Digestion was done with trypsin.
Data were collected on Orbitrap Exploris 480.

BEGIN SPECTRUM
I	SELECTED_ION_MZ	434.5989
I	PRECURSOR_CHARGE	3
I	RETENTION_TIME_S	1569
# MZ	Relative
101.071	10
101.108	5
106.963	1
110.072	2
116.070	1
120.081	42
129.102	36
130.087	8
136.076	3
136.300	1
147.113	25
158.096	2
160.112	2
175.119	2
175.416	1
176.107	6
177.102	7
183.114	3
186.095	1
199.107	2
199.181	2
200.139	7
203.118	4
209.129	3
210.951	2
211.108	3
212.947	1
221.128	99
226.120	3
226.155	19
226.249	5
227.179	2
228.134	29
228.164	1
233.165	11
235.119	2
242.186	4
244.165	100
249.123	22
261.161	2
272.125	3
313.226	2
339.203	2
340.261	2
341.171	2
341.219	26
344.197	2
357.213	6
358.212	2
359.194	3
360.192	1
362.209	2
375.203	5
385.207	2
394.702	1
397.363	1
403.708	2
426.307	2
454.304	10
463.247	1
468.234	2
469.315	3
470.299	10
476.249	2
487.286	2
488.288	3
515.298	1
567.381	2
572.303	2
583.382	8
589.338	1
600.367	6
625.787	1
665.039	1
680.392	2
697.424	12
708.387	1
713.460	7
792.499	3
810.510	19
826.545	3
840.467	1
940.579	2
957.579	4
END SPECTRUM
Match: TFLNILIKDPK
Certainty: high, 99%
Other possibilities: nothing close
Mods: none
Monoisotopic mass: 1300.7755 Da
Share of listed intensity explained: 76%
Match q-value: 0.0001
Precursor neutral mass: 1300.775 Da
Stretches of unproven order: T1-F2
Matched peaks:
m/z 101.108: imm(K)
m/z 120.081: imm(F)
m/z 129.102: y1-H2O
m/z 130.087: y1-NH3
m/z 147.113: y1
m/z 200.139: int. LN-CO
m/z 221.128: a2
m/z 226.155: y2-H2O
m/z 228.134: int. LN
m/z 233.165: int. FL-CO
m/z 242.186: int. IK
m/z 244.165: y2
m/z 249.123: b2
m/z 261.161: int. FL
m/z 340.261: int. ILI
m/z 341.219: int. LNI
m/z 344.197: b3-H2O
m/z 357.213: int. IKD
m/z 359.194: y3
m/z 362.209: b3
m/z 375.203: int. FLN
m/z 454.304: int. LNIL
m/z 470.299: int. LIKD
m/z 476.249: b4
m/z 487.286: y4
m/z 488.288: int. FLNI
m/z 572.303: b5-NH3
m/z 589.338: b5
m/z 600.367: y5
m/z 713.460: y6
m/z 826.545: y7
m/z 940.579: y8